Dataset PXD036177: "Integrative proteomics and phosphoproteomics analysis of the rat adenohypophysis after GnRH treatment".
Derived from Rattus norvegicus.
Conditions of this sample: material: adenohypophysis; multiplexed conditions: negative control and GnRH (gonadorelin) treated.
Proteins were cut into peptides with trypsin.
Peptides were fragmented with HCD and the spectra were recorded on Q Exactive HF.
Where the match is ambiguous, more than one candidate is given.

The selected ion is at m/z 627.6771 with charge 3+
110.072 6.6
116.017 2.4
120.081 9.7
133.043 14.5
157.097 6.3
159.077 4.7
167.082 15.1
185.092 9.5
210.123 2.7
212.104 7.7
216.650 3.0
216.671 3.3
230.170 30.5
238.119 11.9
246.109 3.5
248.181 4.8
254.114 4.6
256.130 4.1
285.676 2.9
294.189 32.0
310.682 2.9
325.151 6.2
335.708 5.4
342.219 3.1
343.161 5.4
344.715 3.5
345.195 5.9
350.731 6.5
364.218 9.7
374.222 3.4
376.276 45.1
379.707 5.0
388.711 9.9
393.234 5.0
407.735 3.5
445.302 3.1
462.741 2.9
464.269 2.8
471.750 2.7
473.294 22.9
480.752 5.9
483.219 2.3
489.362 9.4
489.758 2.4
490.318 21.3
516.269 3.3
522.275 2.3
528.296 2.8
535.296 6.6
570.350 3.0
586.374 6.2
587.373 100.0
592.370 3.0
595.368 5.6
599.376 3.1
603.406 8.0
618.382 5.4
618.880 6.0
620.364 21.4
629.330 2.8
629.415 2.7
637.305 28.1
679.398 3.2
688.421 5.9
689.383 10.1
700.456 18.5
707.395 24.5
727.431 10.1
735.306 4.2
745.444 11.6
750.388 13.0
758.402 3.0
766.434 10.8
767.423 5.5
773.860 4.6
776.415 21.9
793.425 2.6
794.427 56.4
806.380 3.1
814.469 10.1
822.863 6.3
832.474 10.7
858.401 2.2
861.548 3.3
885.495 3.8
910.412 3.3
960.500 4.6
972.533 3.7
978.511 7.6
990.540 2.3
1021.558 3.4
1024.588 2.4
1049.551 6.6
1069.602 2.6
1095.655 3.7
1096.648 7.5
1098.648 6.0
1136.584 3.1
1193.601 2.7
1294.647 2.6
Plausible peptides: {"[TMT6plex]-GSVFSSPSASGTPNK[TMT6plex]": 0.99}
Chemical formula: C76[13C]8H135N19[15N]2O27
Calculated mass: 1880.0045 Da
Precursor mass error: +2.6 ppm
Matched intensity: 68%
Bond coverage: 13 of 14
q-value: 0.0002
Protein: Non-muscle caldesmon (Cald1, Q62736)
Position in protein: 457-471
Species: Rattus norvegicus
Measured neutral mass: 1880.009 Da
Residues whose order the peaks leave open: G1-S2
What each peak is: 376.276 = y1+, 490.318 = y2+, 587.373 = y3+, 294.189 = y3++, 688.421 = y4+, 344.715 = y4++, 745.444 = y5+, 832.474 = y6+, 990.540 = y8+, 374.222 = b2+, 473.294 = b3+, 620.364 = b4+, 707.395 = b5+, 794.427 = b6+, 978.511 = b8+, 1049.551 = b9+, 1136.584 = b10+, 1193.601 = b11+, 1294.647 = b12+, 570.350 = y3-NH3+, 285.676 = y3-NH3++, 335.708 = y4-H2O++, 727.431 = y5-H2O+, 364.218 = y5-H2O++, 814.469 = y6-H2O+, 407.735 = y6-H2O++, 885.495 = y7-H2O+, 972.533 = y8-H2O+, 535.296 = y9-H2O++, 689.383 = b5-H2O+, 776.415 = b6-H2O+, 960.500 = b8-H2O+, 445.302 = a3+, 592.370 = a4+, 679.398 = a5+, 766.434 = a6+, 1021.558 = a9+, 157.097 = int SP-CO, 159.077 = int SA, 167.082 = int SP-H2O, 185.092 = int SP, 212.104 = int PN, 238.119 = int PSA-H2O, 246.109 = int SAS, 256.130 = int PSA, 343.161 = int SPSA, 120.081 = immonium F, 230.170 = whole tag